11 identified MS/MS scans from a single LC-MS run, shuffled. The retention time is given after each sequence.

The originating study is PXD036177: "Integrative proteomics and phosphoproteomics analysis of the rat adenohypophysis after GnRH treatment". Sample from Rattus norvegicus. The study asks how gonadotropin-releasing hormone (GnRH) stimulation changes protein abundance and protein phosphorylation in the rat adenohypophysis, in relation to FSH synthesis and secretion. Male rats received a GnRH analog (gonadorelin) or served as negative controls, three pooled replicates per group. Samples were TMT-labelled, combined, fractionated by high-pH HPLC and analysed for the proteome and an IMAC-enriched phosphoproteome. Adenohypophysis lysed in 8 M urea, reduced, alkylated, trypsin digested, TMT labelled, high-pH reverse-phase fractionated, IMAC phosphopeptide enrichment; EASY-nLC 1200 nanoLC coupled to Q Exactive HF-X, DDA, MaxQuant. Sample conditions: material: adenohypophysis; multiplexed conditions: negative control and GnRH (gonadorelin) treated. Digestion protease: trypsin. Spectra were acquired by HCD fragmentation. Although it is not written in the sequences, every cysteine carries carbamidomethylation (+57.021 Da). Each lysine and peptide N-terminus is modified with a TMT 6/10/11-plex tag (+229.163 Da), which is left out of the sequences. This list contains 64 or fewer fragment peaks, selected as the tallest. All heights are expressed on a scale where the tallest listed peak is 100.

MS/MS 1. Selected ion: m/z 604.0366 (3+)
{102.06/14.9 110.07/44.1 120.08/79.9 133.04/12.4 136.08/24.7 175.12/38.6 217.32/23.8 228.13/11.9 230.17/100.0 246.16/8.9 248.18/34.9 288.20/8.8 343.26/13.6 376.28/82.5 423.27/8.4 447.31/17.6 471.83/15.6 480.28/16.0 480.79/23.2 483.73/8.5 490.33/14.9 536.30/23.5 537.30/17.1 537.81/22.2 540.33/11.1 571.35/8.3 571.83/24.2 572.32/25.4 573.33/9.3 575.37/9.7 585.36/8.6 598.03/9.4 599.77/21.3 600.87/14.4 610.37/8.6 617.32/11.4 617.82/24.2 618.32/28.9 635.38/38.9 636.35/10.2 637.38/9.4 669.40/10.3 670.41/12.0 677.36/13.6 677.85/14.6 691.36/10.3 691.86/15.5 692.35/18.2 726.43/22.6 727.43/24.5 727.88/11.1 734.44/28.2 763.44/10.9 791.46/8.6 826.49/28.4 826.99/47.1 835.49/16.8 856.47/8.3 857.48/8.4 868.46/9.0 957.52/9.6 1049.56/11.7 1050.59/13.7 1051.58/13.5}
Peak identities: 376.28 is y1 +K | 447.31 is y2 +A | 610.37 is y3 +Y | 868.46 is y5 +EE | 343.26 is b1 +I | 471.83 is b4 2+ +KIE | 600.87 is b6 2+ +EE | 598.03 is parent-H2O 3+ | 102.06 is imm(E) | 136.08 is imm(Y) | 230.17 is tag ion
Putative IDs:
#1 IKIEEEYAK (0.99)
Elution time: 33.6 minutes

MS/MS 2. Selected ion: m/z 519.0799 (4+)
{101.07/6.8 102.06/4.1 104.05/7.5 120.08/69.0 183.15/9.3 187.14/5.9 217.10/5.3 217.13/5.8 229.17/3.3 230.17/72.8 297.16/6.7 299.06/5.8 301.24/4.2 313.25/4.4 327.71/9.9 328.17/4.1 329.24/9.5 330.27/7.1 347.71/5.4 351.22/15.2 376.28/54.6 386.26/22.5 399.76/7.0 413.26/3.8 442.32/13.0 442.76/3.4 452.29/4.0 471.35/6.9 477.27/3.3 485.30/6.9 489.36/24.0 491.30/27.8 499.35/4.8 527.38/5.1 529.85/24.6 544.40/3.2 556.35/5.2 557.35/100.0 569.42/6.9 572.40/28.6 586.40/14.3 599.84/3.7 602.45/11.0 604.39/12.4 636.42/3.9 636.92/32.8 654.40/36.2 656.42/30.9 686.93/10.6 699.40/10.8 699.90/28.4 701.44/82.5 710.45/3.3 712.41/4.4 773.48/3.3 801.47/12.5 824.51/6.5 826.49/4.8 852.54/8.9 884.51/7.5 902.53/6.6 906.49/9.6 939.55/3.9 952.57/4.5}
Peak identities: 376.28 is y1 +K | 491.30 is y2 +D | 604.39 is y3 +L | 701.44 is y4 +P | 351.22 is y4 2+ | 529.85 is y5 2+ +K | 586.40 is y6 2+ +I | 636.92 is y7 2+ +T | 710.45 is y8 2+ +F | 329.24 is b1 +V | 442.32 is b2 +L | 557.35 is b3 +D | 654.40 is b4 +P | 801.47 is b5 +F | 902.53 is b6 +T | 686.93 is b8 2+ +IK | 884.51 is b6-H2O | 301.24 is a1 | 773.48 is a5 | 471.35 is internal-IK | 572.40 is internal-TIK | 120.08 is imm(F) | 230.17 is tag ion
Putative IDs:
#1 VLDPFTIKPLDK (0.99)
Elution time: 48.5 minutes

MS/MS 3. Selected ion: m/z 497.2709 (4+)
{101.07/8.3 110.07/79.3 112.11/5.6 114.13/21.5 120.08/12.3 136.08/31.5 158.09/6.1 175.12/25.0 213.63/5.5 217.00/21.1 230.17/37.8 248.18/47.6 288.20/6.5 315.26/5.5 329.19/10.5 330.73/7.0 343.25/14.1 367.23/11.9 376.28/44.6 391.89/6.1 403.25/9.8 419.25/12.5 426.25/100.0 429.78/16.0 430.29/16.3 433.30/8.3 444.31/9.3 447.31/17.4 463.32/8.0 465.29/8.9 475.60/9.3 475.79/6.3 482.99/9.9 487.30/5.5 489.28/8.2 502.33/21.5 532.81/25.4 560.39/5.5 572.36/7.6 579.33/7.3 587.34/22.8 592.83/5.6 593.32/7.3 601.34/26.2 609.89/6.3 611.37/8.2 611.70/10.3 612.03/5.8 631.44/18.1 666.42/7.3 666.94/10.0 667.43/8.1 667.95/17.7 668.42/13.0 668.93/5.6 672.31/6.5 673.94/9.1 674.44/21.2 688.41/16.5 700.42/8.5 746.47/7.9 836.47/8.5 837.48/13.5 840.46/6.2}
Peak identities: 175.12 is y1 +R | 329.19 is y3 +PG | 426.25 is y4 +P | 213.63 is y4 2+ | 672.31 is y6 +MD | 444.31 is b2 +TL | 572.36 is b3 +Q | 700.42 is b4 +Q | 837.48 is b5 +H | 419.25 is b5 2+ | 475.79 is b6 2+ +I | 532.81 is b7 2+ +N | 601.34 is b8 2+ +H | 158.09 is y1-NH3 | 592.83 is b8-NH3 2+ | 101.07 is imm(Q) | 110.07 is imm(H) | 230.17 is tag ion | 593.32 is b8-NH3 2+ isotope
Putative IDs:
#1 TLQQHINHIMDPPGR (0.98)
Elution time: 28.3 minutes

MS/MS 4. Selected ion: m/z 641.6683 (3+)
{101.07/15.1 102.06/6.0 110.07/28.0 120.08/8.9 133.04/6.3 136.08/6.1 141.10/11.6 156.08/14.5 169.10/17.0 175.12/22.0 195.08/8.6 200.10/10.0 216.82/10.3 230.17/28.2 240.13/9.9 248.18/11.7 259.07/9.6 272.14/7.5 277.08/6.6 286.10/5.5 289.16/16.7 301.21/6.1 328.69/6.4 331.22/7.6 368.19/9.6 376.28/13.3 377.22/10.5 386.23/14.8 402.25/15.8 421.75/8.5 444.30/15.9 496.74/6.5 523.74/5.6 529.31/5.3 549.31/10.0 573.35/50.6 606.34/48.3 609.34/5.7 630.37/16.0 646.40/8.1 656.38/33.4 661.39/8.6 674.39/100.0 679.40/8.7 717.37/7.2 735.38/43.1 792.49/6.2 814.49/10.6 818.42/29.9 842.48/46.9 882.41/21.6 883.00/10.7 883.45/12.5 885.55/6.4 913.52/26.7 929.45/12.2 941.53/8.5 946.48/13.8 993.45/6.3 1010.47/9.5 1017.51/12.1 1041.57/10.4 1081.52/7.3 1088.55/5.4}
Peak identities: 175.12 is y1 +R | 289.16 is y2 +N | 402.25 is y3 +L | 549.31 is y4 +F | 606.34 is y5 +G | 735.38 is y6 +E | 368.19 is y6 2+ | 882.41 is y7 +M[Oxidation] | 1010.47 is y8 +Q | 1081.52 is y9 +A | 331.22 is b1 +T | 444.30 is b2 +L | 573.35 is b3 +E | 674.39 is b4 +T | 842.48 is b6 +PA | 913.52 is b7 +A | 272.14 is y2-NH3 | 717.37 is y6-H2O | 818.42 is y7-CH4SO | 946.48 is y8-CH4SO | 993.45 is y8-NH3 | 496.74 is y8-H2O 2+ | 1017.51 is y9-CH4SO | 1088.55 is y10-CH4SO | 656.38 is b4-H2O | 646.40 is a4 | 814.49 is a6 | 141.10 is internal-PA-CO | 169.10 is internal-PA | 200.10 is internal-AQ | 240.13 is internal-PAA | 259.07 is internal-M[Oxidation]E-H2O | 277.08 is internal-M[Oxidation]E | 101.07 is imm(Q) | 102.06 is imm(E) | 120.08 is imm(F) | 230.17 is tag ion
Putative IDs:
#1 TLETPAAQM[Oxidation]EGFLNR (0.99)
Elution time: 37.6 minutes

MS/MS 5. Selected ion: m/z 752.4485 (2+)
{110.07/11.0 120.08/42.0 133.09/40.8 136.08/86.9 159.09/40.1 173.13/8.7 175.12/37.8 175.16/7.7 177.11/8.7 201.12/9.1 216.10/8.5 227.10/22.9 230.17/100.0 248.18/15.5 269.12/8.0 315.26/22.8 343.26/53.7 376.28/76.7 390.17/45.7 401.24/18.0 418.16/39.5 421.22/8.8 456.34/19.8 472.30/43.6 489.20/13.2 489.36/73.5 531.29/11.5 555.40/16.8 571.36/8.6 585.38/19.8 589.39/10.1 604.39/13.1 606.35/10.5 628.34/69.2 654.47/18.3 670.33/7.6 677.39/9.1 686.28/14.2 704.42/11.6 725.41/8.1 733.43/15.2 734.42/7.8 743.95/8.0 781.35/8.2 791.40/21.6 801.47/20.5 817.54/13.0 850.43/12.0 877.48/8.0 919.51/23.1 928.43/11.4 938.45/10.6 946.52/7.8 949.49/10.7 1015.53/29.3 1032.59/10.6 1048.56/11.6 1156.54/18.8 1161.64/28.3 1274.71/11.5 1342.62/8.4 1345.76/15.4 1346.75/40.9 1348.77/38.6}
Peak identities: 376.28 is y1 +K | 489.36 is y2 +L | 604.39 is y3 +D | 733.43 is y4 +E | 919.51 is y5 +W | 1032.59 is y6 +I | 1161.64 is y7 +E | 343.26 is b1 +L | 472.30 is b2 +E | 585.38 is b3 +I | 1015.53 is b6 +WED | 315.26 is a1 | 159.09 is imm(W) | 230.17 is tag ion
Putative IDs:
#1 LEIWEDLK (0.99)
Elution time: 49.7 minutes

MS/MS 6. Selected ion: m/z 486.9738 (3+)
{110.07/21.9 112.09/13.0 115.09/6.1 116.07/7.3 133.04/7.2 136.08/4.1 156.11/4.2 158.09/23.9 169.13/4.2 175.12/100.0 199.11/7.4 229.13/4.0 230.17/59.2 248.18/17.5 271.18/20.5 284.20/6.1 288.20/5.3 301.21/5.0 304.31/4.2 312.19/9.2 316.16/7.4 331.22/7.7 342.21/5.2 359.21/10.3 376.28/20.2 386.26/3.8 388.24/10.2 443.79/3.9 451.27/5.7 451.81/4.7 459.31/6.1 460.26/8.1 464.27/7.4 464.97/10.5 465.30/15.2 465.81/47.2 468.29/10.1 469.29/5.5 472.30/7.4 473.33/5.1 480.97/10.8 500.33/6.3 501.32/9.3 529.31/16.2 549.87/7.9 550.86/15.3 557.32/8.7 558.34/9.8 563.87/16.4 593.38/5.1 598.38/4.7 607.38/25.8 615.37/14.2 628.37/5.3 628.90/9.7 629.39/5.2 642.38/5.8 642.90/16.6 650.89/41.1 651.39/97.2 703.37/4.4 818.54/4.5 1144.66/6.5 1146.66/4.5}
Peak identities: 175.12 is y1 +R | 529.31 is y5 | 443.79 is y6 2+ +K | 500.33 is y7 2+ +L | 550.86 is y8 2+ +T | 359.21 is b1 +E | 460.26 is b2 +T | 465.81 is b4 2+ +LK | 563.87 is b6 2+ +PV | 607.38 is b7 2+ +S | 642.90 is b8 2+ +A | 158.09 is y1-NH3 | 229.13 is y2-NH3 | 316.16 is y3-NH3 | 598.38 is b7-H2O 2+ | 331.22 is a1 | 480.97 is parent-H2O 3+ | 112.09 is imm(R-NH3) | 230.17 is tag ion
Putative IDs:
#1 ETLKPVSAR (0.99)
Elution time: 21.6 minutes

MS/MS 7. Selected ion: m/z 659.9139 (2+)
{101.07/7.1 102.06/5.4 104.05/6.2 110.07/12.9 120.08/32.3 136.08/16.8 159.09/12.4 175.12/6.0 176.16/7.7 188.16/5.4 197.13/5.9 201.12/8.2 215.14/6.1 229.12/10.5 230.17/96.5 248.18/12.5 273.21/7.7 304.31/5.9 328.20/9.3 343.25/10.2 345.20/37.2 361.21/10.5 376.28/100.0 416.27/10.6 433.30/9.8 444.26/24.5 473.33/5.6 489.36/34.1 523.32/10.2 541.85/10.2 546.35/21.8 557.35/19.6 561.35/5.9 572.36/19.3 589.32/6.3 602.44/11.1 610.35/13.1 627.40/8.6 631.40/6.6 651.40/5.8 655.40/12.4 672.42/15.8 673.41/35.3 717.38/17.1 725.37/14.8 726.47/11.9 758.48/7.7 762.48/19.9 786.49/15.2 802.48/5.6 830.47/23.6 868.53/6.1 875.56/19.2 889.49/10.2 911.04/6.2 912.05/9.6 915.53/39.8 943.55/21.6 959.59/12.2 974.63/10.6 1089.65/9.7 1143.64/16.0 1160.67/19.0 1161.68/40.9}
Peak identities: 376.28 is y1 +K | 489.36 is y2 +I | 602.44 is y3 +L | 762.48 is y4 +C | 875.56 is y5 +L | 974.63 is y6 +V | 345.20 is b1 +D | 557.35 is b3 +VL | 717.38 is b4 +C | 830.47 is b5 +L | 943.55 is b6 +I | 416.27 is a2 | 651.40 is parent-NH3 2+ | 230.17 is tag ion
Putative IDs:
#1 DVLCLIK (0.99)
Elution time: 47.7 minutes

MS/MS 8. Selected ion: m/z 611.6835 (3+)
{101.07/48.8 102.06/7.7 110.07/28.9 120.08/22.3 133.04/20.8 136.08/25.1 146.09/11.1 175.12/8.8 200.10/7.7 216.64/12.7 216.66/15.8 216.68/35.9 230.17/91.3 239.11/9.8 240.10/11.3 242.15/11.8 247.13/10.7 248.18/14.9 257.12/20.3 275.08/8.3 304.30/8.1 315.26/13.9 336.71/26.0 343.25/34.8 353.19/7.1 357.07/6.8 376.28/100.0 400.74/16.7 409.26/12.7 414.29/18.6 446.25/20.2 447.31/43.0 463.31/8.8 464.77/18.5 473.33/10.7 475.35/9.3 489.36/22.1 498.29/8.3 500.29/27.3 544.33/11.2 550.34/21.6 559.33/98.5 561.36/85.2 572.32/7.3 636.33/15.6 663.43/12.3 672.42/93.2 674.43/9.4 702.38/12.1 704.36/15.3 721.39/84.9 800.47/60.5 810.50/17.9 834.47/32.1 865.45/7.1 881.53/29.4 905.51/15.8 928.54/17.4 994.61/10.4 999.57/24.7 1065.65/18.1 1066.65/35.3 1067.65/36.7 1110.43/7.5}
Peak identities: 376.28 is y1 +K | 447.31 is y2 +A | 561.36 is y3 +N | 721.39 is y4 +C | 834.47 is y5 +L | 905.51 is y6 +A | 446.25 is b2 +SE | 559.33 is b3 +L | 672.42 is b4 +L | 800.47 is b5 +Q | 928.54 is b6 +Q | 999.57 is b7 +A | 544.33 is y3-NH3 | 704.36 is y4-NH3 | 200.10 is internal-QA | 242.15 is internal-LQ | 257.12 is internal-QQ | 275.08 is internal-CN | 101.07 is imm(Q) | 102.06 is imm(E) | 133.04 is imm(C(cam)) | 230.17 is tag ion
Putative IDs:
#1 SELLQQALCNAK (0.99)
Elution time: 45.9 minutes

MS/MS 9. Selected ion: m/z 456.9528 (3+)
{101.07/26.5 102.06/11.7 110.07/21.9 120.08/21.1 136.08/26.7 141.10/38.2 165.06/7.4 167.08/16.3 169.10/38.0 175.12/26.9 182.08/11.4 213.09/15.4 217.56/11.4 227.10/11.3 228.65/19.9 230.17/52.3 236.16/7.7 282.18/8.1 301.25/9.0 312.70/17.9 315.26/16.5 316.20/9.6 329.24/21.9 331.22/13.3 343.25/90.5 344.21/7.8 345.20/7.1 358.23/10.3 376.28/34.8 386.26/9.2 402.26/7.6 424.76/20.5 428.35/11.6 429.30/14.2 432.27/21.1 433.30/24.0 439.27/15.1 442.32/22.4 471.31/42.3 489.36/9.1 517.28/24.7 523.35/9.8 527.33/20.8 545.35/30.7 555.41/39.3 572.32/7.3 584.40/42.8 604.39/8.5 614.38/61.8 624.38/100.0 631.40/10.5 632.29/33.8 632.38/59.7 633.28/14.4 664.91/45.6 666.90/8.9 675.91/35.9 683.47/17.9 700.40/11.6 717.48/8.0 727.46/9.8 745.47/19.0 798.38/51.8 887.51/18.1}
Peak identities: 175.12 is y1 +R | 228.65 is y4 2+ +PAI | 527.33 is y5 +A | 624.38 is y6 +P | 312.70 is y6 2+ | 331.22 is b1 +T | 432.27 is b2 +T | 545.35 is b3 +L | 632.38 is b4 +S | 745.47 is b5 +L | 439.27 is y4-NH3 | 614.38 is b4-H2O | 727.46 is b5-H2O | 604.39 is a4 | 282.18 is internal-LPA | 230.17 is tag ion
Putative IDs:
#1 TTLSLPAPAIR (0.99)
Elution time: 43.0 minutes

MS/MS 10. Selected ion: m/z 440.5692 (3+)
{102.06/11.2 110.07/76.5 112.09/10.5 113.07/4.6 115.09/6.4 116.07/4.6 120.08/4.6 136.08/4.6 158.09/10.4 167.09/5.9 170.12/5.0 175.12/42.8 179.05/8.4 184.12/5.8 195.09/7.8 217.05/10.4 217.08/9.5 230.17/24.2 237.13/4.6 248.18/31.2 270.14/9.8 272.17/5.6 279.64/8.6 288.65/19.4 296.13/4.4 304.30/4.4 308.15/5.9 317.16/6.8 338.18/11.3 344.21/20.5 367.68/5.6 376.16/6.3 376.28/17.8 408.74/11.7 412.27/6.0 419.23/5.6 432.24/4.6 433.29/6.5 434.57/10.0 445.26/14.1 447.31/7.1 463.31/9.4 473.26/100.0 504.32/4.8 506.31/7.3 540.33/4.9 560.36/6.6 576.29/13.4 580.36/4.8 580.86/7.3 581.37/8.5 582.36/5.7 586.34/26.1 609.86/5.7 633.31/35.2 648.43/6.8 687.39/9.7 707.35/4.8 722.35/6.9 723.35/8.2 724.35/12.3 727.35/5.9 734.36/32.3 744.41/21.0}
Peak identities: 175.12 is y1 +R | 338.18 is y2 +Y | 576.29 is y4 +HT | 288.65 is y4 2+ | 633.31 is y5 +G | 317.16 is y5 2+ | 734.36 is y6 +T | 367.68 is y6 2+ | 344.21 is b1 +N | 473.26 is b2 +E | 586.34 is b3 +I | 687.39 is b4 +T | 744.41 is b5 +G | 158.09 is y1-NH3 | 279.64 is y4-H2O 2+ | 308.15 is y5-H2O 2+ | 432.24 is b6-H2O 2+ | 445.26 is a2 | 434.57 is parent-H2O 3+ | 167.09 is internal-GH-CO | 195.09 is internal-GH | 102.06 is imm(E) | 110.07 is imm(H) | 112.09 is imm(R-NH3) | 136.08 is imm(Y) | 230.17 is tag ion
Putative IDs:
#1 NEITGHTYR (0.99)
Elution time: 13.1 minutes

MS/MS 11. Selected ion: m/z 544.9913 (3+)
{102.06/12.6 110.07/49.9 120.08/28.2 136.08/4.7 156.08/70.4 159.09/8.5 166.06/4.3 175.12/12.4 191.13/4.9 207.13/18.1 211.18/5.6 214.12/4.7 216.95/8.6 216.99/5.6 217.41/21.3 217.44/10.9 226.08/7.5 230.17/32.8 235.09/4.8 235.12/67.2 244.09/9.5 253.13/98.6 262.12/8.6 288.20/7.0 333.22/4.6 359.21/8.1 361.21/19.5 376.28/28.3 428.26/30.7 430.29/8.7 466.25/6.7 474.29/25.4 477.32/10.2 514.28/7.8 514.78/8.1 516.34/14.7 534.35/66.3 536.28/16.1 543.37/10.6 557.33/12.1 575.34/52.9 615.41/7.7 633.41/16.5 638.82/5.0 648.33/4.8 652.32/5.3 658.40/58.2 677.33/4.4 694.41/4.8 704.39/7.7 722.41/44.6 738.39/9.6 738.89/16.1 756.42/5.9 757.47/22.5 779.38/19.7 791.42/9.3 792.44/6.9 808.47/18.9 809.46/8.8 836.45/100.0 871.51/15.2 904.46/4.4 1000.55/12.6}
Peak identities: 376.28 is y1 +K | 477.32 is y2 +T | 534.35 is y3 +G | 633.41 is y4 +V | 430.29 is b2 +TV | 543.37 is b3 +L | 658.40 is b4 +D | 757.47 is b5 +V | 871.51 is b6 +N | 1000.55 is b7 +E | 516.34 is y3-H2O | 615.41 is y4-H2O | 102.06 is imm(E) | 230.17 is tag ion
Putative IDs:
#1 TVLDVNEVGTK (0.99)
Elution time: 38.1 minutes